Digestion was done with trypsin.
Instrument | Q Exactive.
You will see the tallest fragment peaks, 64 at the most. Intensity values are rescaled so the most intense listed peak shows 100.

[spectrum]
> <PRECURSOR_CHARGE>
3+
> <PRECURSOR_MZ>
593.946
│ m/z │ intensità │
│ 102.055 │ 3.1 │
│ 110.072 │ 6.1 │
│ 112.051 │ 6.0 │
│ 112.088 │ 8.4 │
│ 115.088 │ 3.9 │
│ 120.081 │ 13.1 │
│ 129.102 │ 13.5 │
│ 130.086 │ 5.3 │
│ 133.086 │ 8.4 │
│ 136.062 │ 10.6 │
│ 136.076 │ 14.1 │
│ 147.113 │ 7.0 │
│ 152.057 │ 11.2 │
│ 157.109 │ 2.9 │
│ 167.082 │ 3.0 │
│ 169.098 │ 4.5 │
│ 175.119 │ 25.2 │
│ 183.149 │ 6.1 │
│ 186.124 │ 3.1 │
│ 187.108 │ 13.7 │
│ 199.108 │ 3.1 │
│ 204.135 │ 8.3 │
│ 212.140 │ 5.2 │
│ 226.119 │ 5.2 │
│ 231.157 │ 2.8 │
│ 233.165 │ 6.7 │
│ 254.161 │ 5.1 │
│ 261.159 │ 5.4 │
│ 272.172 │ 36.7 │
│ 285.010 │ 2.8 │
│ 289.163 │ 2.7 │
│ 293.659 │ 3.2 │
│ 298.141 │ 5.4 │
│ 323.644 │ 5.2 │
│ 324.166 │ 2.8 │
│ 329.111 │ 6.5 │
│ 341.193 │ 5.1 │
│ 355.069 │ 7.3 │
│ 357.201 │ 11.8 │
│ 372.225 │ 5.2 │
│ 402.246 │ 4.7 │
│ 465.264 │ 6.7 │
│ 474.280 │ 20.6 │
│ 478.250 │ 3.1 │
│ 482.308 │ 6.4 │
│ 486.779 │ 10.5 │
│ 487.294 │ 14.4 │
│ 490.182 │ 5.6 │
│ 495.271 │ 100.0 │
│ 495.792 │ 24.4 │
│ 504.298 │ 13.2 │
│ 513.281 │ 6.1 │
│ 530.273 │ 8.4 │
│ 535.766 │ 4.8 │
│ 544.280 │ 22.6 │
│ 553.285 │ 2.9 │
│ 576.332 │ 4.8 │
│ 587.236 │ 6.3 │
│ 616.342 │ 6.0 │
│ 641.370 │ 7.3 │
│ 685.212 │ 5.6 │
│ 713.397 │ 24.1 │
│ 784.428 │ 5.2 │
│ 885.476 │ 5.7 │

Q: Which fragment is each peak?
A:
| m/z | ion |
|---|---|
| 175.119 | y1 |
| 487.294 | y4 |
| 616.342 | y5 |
| 713.397 | y6 |
| 357.201 | y6++ |
| 784.428 | y7 |
| 885.476 | y8 |
| 685.212 | b5 |
| 157.109 | y1-H2O |
| 490.182 | b4-H3PO4 |
| 587.236 | b5-H3PO4 |
| 102.055 | imm E |
| 112.088 | imm R-NH3 |

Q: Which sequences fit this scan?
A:
1. S[Phospho]RS[Phospho]PPPLTAPEALQR - 99%

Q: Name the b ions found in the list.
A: b5.

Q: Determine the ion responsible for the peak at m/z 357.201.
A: The m/z 357.201 peak is y6++, meaning the last 6 residues (PEALQR), charge 2+.

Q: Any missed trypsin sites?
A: Cleavage was missed after R2, for a total of 1.

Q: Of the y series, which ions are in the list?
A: y1, y4, y5, y6, y7 and y8.